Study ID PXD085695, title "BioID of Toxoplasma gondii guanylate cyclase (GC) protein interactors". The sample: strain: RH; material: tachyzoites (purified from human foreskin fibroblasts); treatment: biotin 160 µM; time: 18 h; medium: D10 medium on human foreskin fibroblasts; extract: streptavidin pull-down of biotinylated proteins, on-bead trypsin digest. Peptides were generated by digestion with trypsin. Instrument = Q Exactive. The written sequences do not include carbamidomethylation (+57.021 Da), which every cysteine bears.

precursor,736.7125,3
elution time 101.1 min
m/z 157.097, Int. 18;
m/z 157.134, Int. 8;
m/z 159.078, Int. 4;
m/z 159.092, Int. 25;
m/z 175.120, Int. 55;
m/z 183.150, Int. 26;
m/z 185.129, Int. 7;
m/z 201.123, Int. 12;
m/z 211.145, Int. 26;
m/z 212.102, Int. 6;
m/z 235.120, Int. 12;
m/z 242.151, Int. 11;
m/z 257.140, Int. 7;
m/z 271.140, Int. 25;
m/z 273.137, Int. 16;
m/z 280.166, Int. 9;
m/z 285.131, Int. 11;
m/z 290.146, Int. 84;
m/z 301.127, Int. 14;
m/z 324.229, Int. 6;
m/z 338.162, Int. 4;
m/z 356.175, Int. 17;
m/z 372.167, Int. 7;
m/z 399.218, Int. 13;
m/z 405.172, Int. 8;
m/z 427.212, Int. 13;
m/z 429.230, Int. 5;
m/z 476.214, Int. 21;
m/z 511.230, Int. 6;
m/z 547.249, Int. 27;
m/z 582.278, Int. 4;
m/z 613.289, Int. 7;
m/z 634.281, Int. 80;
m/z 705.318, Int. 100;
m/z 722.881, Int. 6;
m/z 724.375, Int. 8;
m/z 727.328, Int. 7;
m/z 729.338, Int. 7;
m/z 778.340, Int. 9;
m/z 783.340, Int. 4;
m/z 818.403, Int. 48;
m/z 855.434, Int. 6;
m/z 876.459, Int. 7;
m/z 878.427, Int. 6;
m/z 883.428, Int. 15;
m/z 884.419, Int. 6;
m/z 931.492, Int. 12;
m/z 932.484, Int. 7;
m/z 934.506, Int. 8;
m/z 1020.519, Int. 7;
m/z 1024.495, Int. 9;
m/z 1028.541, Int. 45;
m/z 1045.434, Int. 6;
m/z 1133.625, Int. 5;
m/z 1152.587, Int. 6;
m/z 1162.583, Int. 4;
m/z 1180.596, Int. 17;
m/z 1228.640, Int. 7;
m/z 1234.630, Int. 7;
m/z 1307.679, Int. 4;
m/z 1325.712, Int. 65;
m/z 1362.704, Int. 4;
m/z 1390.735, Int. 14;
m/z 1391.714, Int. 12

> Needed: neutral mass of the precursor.
That works out to 2207.116 Da: (m/z − 1.00728) × 3.

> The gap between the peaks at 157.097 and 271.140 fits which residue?
Peak-to-peak difference 114.043; matches asparagine (N), residue mass 114.043.

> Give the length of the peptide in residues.
A total of 21 residues.

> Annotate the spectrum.
| m/z | ion |
|---|---|
| 157.097 | b2 |
| 157.134 | internal IA-CO |
| 159.078 | internal AS |
| 159.092 | immonium W |
| 175.120 | y1 |
| 183.150 | internal LP-CO |
| 185.129 | internal IA |
| 201.123 | internal SL |
| 211.145 | internal LP |
| 235.120 | internal HP |
| 271.140 | b3 |
| 290.146 | y2 |
| 324.229 | internal LPL |
| 356.175 | internal AFH |
| 372.167 | internal NWA |
| 405.172 | y3 |
| 427.212 | internal AAFH |
| 476.214 | y4 |
| 511.230 | b5-NH3 |
| 547.249 | y5 |
| 634.281 | y6 |
| 705.318 | y7 |
| 722.881 | y14-H2O^2+ |
| 729.338 | b7-NH3 |
| 818.403 | y8 |
| 855.434 | a8 |
| 876.459 | y17^2+ |
| 883.428 | b8 |
| 931.492 | y9 |
| 1028.541 | y10 |
| 1162.583 | b11-H2O |
| 1180.596 | b11 |
| 1325.712 | y13 |
| 1390.735 | b13 |

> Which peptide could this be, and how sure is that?
1) GVNWAAFHPSLPLIASAADDR (confident, 99%)

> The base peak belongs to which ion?
m/z 705.318 is assigned as y7, that is, the last 7 residues (ASAADDR), charge 1+.

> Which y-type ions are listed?
y1, y2, y3, y4, y5, y6, y7, y8, y9, y10, y13 and y17.

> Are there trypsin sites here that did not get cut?
None present.